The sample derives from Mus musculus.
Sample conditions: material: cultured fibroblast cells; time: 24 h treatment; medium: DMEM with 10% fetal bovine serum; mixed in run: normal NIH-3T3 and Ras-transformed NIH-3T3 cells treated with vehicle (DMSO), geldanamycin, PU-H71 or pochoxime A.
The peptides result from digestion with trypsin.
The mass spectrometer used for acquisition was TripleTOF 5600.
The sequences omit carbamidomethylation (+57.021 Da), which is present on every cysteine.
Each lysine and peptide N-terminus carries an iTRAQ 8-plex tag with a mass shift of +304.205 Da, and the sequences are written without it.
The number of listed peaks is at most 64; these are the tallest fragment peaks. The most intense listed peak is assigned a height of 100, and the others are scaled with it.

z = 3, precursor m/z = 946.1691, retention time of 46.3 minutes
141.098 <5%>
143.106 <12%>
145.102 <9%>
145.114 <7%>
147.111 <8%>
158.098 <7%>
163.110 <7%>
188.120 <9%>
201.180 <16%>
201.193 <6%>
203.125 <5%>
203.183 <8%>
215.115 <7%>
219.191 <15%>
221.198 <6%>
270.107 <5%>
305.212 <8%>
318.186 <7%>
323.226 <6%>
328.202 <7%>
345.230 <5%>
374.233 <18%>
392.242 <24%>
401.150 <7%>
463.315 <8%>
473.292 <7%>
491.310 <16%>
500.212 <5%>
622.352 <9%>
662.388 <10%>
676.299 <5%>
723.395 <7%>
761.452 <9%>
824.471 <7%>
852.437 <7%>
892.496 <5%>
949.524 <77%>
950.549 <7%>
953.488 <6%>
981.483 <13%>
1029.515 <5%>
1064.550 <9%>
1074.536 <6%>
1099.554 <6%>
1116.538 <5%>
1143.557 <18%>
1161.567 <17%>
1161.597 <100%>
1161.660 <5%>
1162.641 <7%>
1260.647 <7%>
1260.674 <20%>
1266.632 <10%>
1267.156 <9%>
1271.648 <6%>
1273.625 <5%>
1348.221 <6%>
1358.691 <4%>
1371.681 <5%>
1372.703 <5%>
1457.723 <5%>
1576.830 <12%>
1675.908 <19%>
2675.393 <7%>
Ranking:
#1 SVMTEEYKVPDGMVGFIIGR (very strong, 99%)
Modifications: only the fixed ones
Formula: C113[13C]14H206N30[15N]2O36S2
Mass error: -9.5 ppm
Measured neutral mass: 2835.485 Da
Order not fixed by the main ion series: Y7-K8, G15-I17, I18-R20
Assigned peaks: {"1161.597": "y11+", "949.524": "y9+", "392.242": "b1+", "1260.674": "y12+", "1675.908": "b9+", "491.310": "b2+", "981.483": "b6+", "1576.830": "b8+", "662.388": "y6+", "622.352": "b3+", "761.452": "y7+", "1064.550": "y10+", "305.212": "cleaved tag", "463.315": "a2+", "215.115": "y2-NH3+", "852.437": "b5+", "328.202": "y3-NH3+", "473.292": "b2-H2O+", "723.395": "b4+", "1099.554": "y17-NH3++", "953.488": "a6+", "500.212": "int. PDGMV", "345.230": "y3+", "270.107": "int. PDG", "892.496": "y8+", "1029.515": "b13-H2O++"}